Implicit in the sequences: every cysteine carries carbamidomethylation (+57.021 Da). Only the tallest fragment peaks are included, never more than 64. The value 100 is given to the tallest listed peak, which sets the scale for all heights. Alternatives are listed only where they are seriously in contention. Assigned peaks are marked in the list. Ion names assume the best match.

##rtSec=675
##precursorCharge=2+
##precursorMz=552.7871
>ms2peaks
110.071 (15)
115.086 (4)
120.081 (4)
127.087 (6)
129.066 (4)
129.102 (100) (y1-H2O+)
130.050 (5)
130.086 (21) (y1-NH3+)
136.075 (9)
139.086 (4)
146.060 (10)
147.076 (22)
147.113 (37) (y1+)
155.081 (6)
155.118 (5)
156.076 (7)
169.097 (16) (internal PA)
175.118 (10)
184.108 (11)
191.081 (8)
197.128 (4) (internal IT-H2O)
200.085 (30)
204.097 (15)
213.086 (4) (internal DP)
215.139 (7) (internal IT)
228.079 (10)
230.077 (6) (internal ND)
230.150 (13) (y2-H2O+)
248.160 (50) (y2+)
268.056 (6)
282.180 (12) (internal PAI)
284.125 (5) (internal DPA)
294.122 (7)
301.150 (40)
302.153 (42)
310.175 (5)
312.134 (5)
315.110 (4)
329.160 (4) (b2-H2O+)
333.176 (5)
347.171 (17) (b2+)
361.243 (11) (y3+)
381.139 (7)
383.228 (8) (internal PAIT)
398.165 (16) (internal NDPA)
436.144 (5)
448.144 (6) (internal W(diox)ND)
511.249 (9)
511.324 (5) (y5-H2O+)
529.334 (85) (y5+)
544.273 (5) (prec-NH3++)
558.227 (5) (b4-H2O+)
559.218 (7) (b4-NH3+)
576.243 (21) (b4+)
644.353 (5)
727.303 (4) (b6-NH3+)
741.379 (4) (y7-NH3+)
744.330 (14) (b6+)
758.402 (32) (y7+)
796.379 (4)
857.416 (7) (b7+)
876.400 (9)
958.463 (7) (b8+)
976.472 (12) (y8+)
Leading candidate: KW(diox)NDPAITK [fairly high, 90%]
Mods: dioxidation on W2
Chemical formula: C49H77N13O16
Calculated mass: 1103.5611 Da
Measured neutral mass: 1103.560 Da

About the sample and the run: For digestion, trypsin was used. Mass spectrometer: Q Exactive. Fragmentation method: HCD.